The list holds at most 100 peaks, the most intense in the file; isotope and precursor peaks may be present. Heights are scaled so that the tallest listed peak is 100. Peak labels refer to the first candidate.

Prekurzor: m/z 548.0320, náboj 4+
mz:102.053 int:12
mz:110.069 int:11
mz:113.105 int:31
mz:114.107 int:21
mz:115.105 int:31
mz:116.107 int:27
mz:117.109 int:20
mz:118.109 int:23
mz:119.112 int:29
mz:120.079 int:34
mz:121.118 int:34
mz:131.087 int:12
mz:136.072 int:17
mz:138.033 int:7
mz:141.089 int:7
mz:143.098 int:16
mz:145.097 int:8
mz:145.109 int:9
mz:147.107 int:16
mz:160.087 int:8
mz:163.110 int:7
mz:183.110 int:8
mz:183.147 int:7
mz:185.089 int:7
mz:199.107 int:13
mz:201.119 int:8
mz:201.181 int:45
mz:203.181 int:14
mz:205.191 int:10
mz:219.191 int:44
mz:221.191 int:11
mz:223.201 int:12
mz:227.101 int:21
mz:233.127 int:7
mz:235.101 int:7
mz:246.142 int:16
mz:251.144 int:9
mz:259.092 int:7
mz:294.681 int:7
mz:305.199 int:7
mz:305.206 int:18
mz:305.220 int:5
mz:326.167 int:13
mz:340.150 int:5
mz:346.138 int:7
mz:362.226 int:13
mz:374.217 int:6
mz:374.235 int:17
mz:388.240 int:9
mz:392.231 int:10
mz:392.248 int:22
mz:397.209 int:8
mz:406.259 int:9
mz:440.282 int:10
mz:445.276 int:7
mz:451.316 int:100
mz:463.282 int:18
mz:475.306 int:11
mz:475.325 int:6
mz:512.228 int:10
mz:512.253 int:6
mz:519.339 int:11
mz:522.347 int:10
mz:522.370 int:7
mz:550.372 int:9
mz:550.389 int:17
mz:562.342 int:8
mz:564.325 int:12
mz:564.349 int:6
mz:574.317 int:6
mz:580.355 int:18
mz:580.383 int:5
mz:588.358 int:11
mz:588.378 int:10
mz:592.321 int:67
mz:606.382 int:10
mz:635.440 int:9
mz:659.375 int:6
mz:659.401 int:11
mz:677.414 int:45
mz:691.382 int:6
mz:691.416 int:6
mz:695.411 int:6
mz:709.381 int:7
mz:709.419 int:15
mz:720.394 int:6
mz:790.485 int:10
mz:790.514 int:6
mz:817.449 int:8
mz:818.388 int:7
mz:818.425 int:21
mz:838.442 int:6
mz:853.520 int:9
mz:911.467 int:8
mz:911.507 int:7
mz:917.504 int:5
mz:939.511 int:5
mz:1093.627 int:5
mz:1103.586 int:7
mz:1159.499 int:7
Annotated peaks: 451.316: y1, 592.321: b3, 121.118: reporter ion, 115.105: reporter ion, 113.105: reporter ion, 119.112: reporter ion, 116.107: reporter ion, 118.109: reporter ion, 392.248: b1, 114.107: reporter ion, 818.425: b5, 117.109: reporter ion, 463.282: b2, 580.355: y2, 564.325: a3, 397.209: internal-PEVA, 562.342: y2-H2O, 445.276: b2-H2O, 574.317: b3-H2O, 691.382: y3-H2O, 838.442: y4, 939.511: y5, 917.504: b6
Peptide call: (+304.21)-SAEPEVADFTEEEK(+304.21), 0.99
Chemical formula: C81[13C]14H149N21[15N]2O35; Monoisotopic mass: 2188.0997 Da; Error: -0.4 ppm; Share of listed intensity explained: 38%; Bond coverage: 9 of 13; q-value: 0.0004; Taxon: Arachis hypogaea; Observed mass: 2188.099 Da; Order taken from the database: P4-E5, A7-F9

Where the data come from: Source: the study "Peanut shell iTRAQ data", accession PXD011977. Sample origin: Arachis hypogaea. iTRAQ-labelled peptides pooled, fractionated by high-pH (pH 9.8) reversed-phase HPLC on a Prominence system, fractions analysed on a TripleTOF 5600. The sample: run type: fraction series; material: shell; extract: high-pH reversed-phase peptide fraction; itraq channels: mixed treatment conditions. Proteolysis: trypsin. The measurements were made on TripleTOF 5600.